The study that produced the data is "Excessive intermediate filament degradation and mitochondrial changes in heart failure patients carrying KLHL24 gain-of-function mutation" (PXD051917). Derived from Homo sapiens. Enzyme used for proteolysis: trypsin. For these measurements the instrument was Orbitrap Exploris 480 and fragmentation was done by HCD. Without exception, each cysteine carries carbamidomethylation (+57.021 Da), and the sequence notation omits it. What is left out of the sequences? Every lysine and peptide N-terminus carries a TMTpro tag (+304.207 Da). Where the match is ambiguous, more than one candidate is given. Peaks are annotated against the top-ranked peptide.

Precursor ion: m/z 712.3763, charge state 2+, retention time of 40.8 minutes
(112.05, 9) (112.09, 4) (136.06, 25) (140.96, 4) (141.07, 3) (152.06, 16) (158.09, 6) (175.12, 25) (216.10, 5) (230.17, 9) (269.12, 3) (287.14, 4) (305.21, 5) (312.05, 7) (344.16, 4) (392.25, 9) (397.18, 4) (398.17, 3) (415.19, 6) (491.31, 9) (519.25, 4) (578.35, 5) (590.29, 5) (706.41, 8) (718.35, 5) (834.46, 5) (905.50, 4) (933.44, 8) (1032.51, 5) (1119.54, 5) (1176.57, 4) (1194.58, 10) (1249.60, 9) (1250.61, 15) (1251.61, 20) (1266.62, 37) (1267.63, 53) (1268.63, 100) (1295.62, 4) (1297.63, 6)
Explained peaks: 175.12 = y1, 519.25 = y4, 590.29 = y5, 718.35 = y6, 933.44 = y8, 1032.51 = y9, 392.25 = b1, 491.31 = b2, 578.35 = b3, 706.41 = b4, 834.46 = b5, 905.50 = b6, 158.09 = y1-NH3, 287.14 = y2-NH3, 415.19 = y3-NH3, 344.16 = int. SQQ, 112.09 = Imm-R-NH3, 305.21 = tag ion
Proposed peptide: SVSQQASQER, probability 99%
Modified residues: only the fixed ones | Elemental formula: C51[13C]7H99N17[15N]2O22 | Monoisotopic mass: 1422.7388 Da | Precursor mass error: -0.5 ppm | Protein match: Phosphatidylinositide phosphatase SAC2 (INPP5F, Q9Y2H2) | Taxon: Homo sapiens | Observed mass: 1422.738 Da | Order not fixed by the main ion series: S7-E9